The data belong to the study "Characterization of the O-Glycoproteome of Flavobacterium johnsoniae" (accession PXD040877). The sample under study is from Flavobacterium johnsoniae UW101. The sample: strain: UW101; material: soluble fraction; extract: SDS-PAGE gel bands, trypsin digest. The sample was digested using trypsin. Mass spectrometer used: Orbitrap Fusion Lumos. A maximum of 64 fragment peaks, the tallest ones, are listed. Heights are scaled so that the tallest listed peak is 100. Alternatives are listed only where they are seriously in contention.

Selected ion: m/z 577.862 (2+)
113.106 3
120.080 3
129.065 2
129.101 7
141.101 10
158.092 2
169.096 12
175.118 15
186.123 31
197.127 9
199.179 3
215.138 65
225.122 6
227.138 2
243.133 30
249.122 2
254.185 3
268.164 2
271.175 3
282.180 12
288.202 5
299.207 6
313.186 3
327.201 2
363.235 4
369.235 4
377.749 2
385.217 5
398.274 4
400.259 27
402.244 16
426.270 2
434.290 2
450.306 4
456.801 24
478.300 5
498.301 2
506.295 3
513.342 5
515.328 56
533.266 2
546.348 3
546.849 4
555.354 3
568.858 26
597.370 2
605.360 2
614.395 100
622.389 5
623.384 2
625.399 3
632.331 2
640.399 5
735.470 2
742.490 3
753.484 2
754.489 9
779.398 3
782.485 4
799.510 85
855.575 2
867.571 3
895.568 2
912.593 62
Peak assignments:
175.118	y1
288.202	y2
402.244	y3
515.328	y4
614.395	y5
799.510	y6
400.259	y6++
912.593	y7
456.801	y7++
513.342	y8++
243.133	b2
640.399	b5
753.484	b6
158.092	y1-NH3
271.175	y2-NH3
385.217	y3-NH3
498.301	y4-NH3
597.370	y5-NH3
782.485	y6-NH3
895.568	y7-NH3
225.122	b2-H2O
622.389	b5-H2O
735.470	b6-H2O
215.138	a2
568.858	precursor-H2O++
299.207	int(IK(+57.02))
327.201	int(VLN)
398.274	int(IK(+57.02)V)
Sequence: EIIK(+57.02)VLNIR
P(correct): 90%
Elemental formula: C52H95N15O14
Matched intensity: 77%
Organism: Flavobacterium johnsoniae
Precursor neutral mass: 1153.709 Da
Residues whose order the peaks leave open: none